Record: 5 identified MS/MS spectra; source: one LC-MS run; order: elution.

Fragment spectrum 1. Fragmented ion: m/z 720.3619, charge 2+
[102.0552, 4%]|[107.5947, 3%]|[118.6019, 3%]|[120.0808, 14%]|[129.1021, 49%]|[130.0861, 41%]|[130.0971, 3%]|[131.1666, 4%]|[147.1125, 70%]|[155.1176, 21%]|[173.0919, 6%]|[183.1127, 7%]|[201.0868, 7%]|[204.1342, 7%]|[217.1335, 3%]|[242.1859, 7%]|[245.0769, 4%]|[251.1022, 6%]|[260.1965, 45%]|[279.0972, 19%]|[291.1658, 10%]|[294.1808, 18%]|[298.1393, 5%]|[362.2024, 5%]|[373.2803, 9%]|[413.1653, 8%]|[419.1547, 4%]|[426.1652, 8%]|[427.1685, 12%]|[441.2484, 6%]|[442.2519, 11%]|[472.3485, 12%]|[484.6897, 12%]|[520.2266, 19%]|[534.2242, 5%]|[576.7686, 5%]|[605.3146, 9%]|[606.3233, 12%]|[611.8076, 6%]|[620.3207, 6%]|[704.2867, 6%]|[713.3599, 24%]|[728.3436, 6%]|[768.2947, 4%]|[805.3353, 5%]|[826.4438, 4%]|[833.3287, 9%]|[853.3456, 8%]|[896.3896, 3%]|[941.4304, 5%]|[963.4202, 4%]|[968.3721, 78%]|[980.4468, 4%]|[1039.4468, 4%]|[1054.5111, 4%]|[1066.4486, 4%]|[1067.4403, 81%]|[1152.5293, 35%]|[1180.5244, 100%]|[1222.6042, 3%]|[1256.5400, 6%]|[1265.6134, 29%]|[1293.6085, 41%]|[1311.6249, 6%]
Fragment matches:
- y1, 147.1125
- y2, 260.1965
- y3, 373.2803
- y4, 472.3485
- y9++, 620.3207
- b2, 201.0868
- b3, 419.1547
- b6, 853.3456
- b7, 968.3721
- b7++, 484.6897
- b8, 1067.4403
- b8++, 534.2242
- b9, 1180.5244
- b10, 1293.6085
- y1-H2O, 129.1021
- y1-NH3, 130.0861
- y2-H2O, 242.1859
- y9-NH3, 1222.6042
- y9-NH3++, 611.8076
- a2, 173.0919
- a8, 1039.4468
- a9, 1152.5293
- a10, 1265.6134
- imm. E, 102.0552
Ranked matches: {"AEW(+31.99)YRDDVLLK": "90%"}
Mods: dioxidation on W3; Chemical formula: C65H98N16O21; Monoisotopic mass: 1438.7092 Da; Source protein: Myomesin-2 (MYOM2, P54296)

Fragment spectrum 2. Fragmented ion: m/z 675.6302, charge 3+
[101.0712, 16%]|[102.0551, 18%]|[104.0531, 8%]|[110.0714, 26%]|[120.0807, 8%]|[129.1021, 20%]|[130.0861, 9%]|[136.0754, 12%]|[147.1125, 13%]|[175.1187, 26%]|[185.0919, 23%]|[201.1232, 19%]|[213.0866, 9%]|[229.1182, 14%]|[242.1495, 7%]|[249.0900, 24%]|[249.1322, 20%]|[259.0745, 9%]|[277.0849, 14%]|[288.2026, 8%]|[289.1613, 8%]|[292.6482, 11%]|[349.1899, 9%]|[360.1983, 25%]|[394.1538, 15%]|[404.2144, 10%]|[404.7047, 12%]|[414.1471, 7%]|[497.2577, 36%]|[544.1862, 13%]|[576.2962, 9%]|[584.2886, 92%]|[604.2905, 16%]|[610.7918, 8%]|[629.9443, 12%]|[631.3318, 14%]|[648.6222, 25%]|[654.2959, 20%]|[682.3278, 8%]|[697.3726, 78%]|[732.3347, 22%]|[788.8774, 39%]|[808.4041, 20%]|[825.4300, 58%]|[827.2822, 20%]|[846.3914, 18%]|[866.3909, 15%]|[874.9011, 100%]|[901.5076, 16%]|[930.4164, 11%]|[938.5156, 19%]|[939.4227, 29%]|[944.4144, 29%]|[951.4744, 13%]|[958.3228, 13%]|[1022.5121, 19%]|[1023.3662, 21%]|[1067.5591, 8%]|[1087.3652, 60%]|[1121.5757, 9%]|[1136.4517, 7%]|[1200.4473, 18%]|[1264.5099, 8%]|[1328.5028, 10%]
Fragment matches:
- y1, 175.1187
- y2, 289.1613
- y3, 360.1983
- y4, 497.2577
- y4++, 249.1322
- y5, 584.2886
- y5++, 292.6482
- y6, 697.3726
- y6++, 349.1899
- y7, 825.4300
- y8, 938.5156
- y9, 1067.5591
- y12++, 732.3347
- y13++, 788.8774
- y14++, 846.3914
- y15++, 874.9011
- y16++, 939.4227
- b2, 277.0849
- b7, 827.2822
- b8, 958.3228
- b9, 1087.3652
- b10, 1200.4473
- b11, 1328.5028
- y7-NH3, 808.4041
- y7-H2O++, 404.2144
- y7-NH3++, 404.7047
- y15-NH3++, 866.3909
- y16-H2O++, 930.4164
- b2-CH4SO, 213.0866
- b2-H2O, 259.0745
- b9-CH4SO, 1023.3662
- b10-CH4SO, 1136.4517
- b11-CH4SO, 1264.5099
- a2, 249.0900
- p-CH4SO+++, 654.2959
- LS internal, 201.1232
- DL internal, 229.1182
- IQ internal, 242.1495
- imm. Q, 101.0712
- imm. E, 102.0551
- imm. M, 104.0531
- imm. H, 110.0714
Ranked matches: {"M(+15.99)EGDLNEMEIQLSHANR with a sodium ion in place of a proton (+21.982 Da) (unlocalised)": "90%"}

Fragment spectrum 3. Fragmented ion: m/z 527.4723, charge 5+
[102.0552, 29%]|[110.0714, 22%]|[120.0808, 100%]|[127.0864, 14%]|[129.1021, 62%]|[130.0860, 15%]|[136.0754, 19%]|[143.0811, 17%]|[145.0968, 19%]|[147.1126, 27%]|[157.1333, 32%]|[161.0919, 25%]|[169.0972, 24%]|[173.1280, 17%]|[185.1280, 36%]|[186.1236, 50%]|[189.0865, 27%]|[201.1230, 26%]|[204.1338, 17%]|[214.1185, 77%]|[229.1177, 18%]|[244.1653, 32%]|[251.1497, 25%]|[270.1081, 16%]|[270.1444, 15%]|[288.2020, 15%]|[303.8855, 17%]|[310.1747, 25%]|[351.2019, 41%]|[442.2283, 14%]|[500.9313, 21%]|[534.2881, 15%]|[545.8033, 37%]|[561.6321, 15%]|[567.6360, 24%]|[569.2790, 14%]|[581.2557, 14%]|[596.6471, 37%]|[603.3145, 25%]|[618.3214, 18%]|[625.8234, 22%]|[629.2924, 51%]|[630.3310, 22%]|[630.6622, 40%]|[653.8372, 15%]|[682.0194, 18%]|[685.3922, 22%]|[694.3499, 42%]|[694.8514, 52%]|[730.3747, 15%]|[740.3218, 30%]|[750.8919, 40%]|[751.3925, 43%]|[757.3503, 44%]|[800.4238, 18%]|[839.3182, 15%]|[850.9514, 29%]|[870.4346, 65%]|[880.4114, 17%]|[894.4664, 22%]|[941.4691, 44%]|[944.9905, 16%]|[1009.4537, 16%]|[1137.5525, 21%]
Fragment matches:
- y1, 147.1126
- y2, 204.1338
- y3, 351.2019
- y5, 581.2557
- y8, 880.4114
- y9, 1009.4537
- y10, 1137.5525
- y10++, 569.2790
- y11++, 625.8234
- y12++, 694.3499
- y13++, 750.8919
- y13+++, 500.9313
- y14++, 800.4238
- y15++, 850.9514
- y15+++, 567.6360
- y16++, 894.4664
- y16+++, 596.6471
- y17++, 944.9905
- y17+++, 630.3310
- b2, 214.1185
- b4, 442.2283
- y1-H2O, 129.1021
- y1-NH3, 130.0860
- a2, 186.1236
- TS-CO internal, 161.0919
- TV-CO internal, 173.1280
- TS internal, 189.0865
- TV internal, 201.1230
- VE internal, 229.1177
- LH internal, 251.1497
- imm. E, 102.0552
- imm. H, 110.0714
- imm. F, 120.0808
- y17+++ 13C, 630.6622
- y12++ 13C, 694.8514
- y13++ 13C, 751.3925
Ranked matches: {"VNVEETATSTVLHIKEGNKDDFGK via the M+2 peak": "99%"}
Mods: none; Chemical formula: C113H183N31O41; Monoisotopic mass: 2630.3188 Da; Source protein: Titin (TTN, Q8WZ42)

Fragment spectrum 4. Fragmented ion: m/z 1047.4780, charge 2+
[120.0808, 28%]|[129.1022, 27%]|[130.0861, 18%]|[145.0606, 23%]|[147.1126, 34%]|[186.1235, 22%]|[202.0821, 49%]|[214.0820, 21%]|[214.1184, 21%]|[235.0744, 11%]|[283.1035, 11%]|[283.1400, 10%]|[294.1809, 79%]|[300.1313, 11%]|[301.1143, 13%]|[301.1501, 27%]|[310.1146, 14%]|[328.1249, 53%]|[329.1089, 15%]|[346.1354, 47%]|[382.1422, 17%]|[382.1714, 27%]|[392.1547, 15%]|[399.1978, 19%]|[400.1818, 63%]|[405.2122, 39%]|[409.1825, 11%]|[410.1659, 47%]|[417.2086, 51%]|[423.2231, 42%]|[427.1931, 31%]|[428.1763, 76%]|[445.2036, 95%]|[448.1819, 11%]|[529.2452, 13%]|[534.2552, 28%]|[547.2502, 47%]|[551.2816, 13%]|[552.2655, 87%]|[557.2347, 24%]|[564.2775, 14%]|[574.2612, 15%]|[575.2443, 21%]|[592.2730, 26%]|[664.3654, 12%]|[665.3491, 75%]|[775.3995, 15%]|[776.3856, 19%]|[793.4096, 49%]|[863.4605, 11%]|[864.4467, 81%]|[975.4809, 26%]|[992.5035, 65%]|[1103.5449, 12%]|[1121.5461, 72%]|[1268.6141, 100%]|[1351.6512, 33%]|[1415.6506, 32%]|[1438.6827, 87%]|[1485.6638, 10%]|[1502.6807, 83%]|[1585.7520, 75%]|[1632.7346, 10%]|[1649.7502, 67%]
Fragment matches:
- y1, 147.1126
- y2, 294.1809
- y3, 423.2231
- y4, 552.2655
- y5, 665.3491
- y6, 793.4096
- y7, 864.4467
- y8, 992.5035
- y9, 1121.5461
- y10, 1268.6141
- y11, 1415.6506
- y12, 1502.6807
- y13, 1649.7502
- b2, 145.0606
- b4, 346.1354
- b5, 445.2036
- b6, 592.2730
- y1-H2O, 129.1022
- y1-NH3, 130.0861
- y3-H2O, 405.2122
- y4-H2O, 534.2552
- y6-H2O, 775.3995
- y6-NH3, 776.3856
- y8-NH3, 975.4809
- y9-H2O, 1103.5449
- y11-CH4SO, 1351.6512
- y12-CH4SO, 1438.6827
- y12-NH3, 1485.6638
- y13-CH4SO, 1585.7520
- y13-NH3, 1632.7346
- b3-H2O, 214.0820
- b4-H2O, 328.1249
- b4-NH3, 329.1089
- b5-H2O, 427.1931
- b5-NH3, 428.1763
- b6-H2O, 574.2612
- b6-NH3, 575.2443
- a5, 417.2086
- a6, 564.2775
- NV-CO internal, 186.1235
- SN internal, 202.0821
- NV internal, 214.1184
- SM(+15.99) internal, 235.0744
- SNV-H2O internal, 283.1400
- SNV internal, 301.1501
- FSM(+15.99) internal, 382.1422
- imm. F, 120.0808
Ranked matches: {"GSSNVFSM(+15.99)FEQAQIQ(+0.98)EFK": "95%"}
Mods: oxidation on M8 and deamidation on Q15; Chemical formula: C92H136N22O32S; Monoisotopic mass: 2092.9412 Da; Source protein: Myosin regulatory light chain 2, atrial isoform (MYL7, Q01449)

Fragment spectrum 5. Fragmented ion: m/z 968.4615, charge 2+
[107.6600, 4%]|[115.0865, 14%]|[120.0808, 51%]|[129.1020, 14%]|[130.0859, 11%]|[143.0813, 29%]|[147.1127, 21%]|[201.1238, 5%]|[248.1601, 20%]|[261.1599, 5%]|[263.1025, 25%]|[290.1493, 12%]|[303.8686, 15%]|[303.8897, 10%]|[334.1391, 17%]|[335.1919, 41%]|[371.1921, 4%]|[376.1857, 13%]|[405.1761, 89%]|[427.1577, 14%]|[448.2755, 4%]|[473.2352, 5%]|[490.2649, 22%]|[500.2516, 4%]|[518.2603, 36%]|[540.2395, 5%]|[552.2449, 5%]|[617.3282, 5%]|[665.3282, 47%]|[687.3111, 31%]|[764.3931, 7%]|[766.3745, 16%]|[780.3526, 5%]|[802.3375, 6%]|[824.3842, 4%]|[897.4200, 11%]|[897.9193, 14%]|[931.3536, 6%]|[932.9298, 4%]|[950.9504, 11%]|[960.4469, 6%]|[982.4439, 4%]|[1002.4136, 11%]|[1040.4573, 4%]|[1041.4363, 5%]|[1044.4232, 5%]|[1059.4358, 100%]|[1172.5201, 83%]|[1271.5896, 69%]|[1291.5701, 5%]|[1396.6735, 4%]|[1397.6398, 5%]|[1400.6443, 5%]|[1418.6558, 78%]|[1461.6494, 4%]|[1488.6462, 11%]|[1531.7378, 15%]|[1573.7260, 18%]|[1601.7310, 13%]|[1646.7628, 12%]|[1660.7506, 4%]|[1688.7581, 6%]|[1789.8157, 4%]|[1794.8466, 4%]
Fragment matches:
- y1, 147.1127
- y2, 248.1601
- y3, 335.1919
- y4, 448.2755
- y7, 802.3375
- y9, 1002.4136
- y10, 1059.4358
- y11, 1172.5201
- y13, 1418.6558
- y14, 1531.7378
- y14++, 766.3745
- y15, 1646.7628
- y16++, 897.4200
- b2, 143.0813
- b3, 290.1493
- b4, 405.1761
- b5, 518.2603
- b6, 665.3282
- b7, 764.3931
- b12, 1271.5896
- b14, 1488.6462
- b15, 1601.7310
- b16, 1688.7581
- b17, 1789.8157
- y1-H2O, 129.1020
- y1-NH3, 130.0859
- y13-H2O, 1400.6443
- b5-H2O, 500.2516
- a2, 115.0865
- a5, 490.2649
- a15, 1573.7260
- IS internal, 201.1238
- IF internal, 261.1599
- FD internal, 263.1025
- AFD internal, 334.1391
- LGAE internal, 371.1921
- FDI internal, 376.1857
- imm. F, 120.0808
- y16++ 13C, 897.9193
Ranked matches: {"AAFDIFVLGAEDGC(+57.02)ISTK plus a sodium ion in place of a proton (+21.982 Da), site not determined": "90%"}
Source protein: Troponin C, slow skeletal and cardiac muscles (TNNC1, P63316)

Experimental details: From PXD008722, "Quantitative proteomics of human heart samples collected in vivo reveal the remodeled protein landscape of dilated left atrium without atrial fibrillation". Organism(s): Homo sapiens. The sample: material: right atrium biopsy; clinical group: mitral valve regurgitation; fraction: 12. The digesting enzyme was trypsin. Fragmentation: HCD; instrument: Q Exactive.